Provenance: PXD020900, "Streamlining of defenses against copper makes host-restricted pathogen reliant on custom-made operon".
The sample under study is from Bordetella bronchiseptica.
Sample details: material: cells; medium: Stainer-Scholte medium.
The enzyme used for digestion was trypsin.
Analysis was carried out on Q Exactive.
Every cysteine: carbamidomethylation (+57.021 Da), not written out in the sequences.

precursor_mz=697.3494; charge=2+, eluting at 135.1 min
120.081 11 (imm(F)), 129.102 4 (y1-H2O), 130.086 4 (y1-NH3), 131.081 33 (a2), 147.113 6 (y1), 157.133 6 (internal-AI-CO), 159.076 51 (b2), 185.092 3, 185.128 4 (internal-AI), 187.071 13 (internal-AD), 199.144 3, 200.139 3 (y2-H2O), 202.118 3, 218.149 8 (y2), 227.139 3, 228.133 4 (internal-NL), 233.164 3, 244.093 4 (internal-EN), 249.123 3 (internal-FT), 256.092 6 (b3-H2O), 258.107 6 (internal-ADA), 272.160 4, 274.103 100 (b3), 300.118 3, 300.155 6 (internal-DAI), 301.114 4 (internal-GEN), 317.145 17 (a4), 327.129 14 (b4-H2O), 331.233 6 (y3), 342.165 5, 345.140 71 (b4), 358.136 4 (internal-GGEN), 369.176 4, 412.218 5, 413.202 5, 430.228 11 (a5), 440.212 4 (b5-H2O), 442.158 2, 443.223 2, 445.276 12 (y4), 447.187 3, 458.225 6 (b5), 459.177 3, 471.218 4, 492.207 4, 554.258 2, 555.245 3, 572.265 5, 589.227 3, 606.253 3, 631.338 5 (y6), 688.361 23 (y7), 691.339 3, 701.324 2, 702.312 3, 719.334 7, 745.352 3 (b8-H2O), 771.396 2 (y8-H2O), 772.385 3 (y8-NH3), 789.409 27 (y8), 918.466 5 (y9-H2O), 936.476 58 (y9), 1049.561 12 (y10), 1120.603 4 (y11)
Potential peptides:
  SADAIFTGGENLAK - 99%
Chemical formula: C60H96N16O22 | Calculated monoisotopic mass: 1392.6885 Da | Explained intensity: 86% | Protein match: ABC transporter, substrate-binding protein, family 7 (L490_1942, A0ABR4RFF2) | Species: Bordetella bronchiseptica